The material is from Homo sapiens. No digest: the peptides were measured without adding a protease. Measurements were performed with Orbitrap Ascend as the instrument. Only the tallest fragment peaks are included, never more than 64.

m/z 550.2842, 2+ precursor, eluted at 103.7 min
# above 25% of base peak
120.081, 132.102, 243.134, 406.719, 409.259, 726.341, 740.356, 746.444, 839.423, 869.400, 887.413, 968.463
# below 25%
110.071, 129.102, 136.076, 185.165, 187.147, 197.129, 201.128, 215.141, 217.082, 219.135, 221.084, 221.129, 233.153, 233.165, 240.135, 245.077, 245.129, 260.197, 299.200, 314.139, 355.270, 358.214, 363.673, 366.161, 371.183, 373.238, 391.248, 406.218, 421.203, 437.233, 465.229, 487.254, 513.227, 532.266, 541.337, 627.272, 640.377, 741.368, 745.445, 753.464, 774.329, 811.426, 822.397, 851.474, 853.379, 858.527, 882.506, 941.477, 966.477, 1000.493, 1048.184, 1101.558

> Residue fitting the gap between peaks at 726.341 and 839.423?
The interval measures 113.082 and matches leucine or isoleucine (L/I), residue mass 113.084.

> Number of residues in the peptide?
Residue count: 9.

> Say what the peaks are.
y1 (132.102), y8 (1000.493), b2 (197.129), b4 (465.229), b6 (726.341), b6(2+) (363.673), b7 (839.423), b8 (968.463), y2-H2O (243.134), b7-NH3 (822.397), a4 (437.233), a7 (811.426), internal-PMH (366.161), internal-PMHF (513.227), internal-PMHFN (627.272), internal-PMHFNL (740.356), imm H (110.071), imm F (120.081)

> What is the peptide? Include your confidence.
VPMHFNLEL
ID confidence: 0.99

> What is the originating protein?
Intermembrane lipid transfer protein VPS13A (VPS13A, Q96RL7), residues 742 to 750.